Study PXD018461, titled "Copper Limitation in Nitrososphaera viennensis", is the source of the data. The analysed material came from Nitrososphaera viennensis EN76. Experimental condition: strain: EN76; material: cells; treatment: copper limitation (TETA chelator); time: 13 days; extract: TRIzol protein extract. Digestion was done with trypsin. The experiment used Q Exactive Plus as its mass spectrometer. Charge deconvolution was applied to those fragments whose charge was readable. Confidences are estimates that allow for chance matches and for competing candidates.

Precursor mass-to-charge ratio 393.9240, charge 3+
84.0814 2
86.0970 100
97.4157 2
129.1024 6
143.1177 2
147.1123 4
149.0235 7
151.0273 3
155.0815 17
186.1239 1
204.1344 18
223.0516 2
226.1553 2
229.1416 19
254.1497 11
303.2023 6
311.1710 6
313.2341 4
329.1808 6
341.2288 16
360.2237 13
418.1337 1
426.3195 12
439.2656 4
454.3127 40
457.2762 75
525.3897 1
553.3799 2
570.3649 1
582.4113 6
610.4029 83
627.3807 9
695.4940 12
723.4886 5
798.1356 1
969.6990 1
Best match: RAIIVGIPGVGK
Probability correct: 99%
Modifications: none
Calculated mass: 1178.7499 Da
Mass error: +0.2 ppm
Intensity explained: 94%
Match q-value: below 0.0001
Protein: Adenylate kinase (adkA, A0A060HR20)
Neutral mass: 1178.750 Da
Residues the ladder does not order: R1-I3
Peak assignments: 84.0814: immonium K-NH3, 86.0970: immonium L/I, 129.1024: y1-H2O, 147.1123: y1, 155.0815: int(PG), 186.1239: y2-H2O, 204.1344: y2, 229.1416: y5²⁺, 254.1497: int(PGV), 303.2023: y3, 311.1710: int(PGVG), 313.2341: a3, 341.2288: b3, 360.2237: y4, 426.3195: a4, 454.3127: b4, 457.2762: y5, 525.3897: a5, 553.3799: b5, 570.3649: y6, 582.4113: a6, 610.4029: b6, 627.3807: y7, 695.4940: a7, 723.4886: b7